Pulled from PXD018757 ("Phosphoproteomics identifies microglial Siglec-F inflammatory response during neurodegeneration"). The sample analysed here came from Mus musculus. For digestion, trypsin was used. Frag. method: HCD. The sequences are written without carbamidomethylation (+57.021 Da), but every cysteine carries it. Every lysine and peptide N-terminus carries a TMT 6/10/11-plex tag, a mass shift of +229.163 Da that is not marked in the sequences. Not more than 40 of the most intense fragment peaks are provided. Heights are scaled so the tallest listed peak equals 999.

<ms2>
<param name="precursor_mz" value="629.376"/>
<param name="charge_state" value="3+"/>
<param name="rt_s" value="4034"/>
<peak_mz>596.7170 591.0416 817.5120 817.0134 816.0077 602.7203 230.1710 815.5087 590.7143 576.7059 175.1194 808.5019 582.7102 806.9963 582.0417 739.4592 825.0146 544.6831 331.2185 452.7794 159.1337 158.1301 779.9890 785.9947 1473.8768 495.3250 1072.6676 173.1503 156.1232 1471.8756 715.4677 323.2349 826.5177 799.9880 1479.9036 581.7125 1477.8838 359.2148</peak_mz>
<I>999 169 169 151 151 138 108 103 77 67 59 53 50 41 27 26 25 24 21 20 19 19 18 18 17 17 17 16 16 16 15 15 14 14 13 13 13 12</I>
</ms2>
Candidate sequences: {"EKTSLGS[Phospho]LKR": "90%"}
Modifications: phosphorylation on S7; Calculated monoisotopic mass: 1885.1006 Da; Matched intensity: 46%; Bond coverage: 4 of 9; Protein match: Phospholipid phosphatase-related protein type 3 (Plppr3, Q7TPB0)
Annotated peaks:
* 175.1194 = y(1)
* 323.2349 = y(3)++
* 359.2148 = b(1)
* 452.7794 = b(4)++
* 1072.6676 = y(8)-H3PO4
* 715.4677 = y(9)-H3PO4++
* 331.2185 = a(1)
* 596.7170 = parent-H3PO4+++
* 230.1710 = intact tag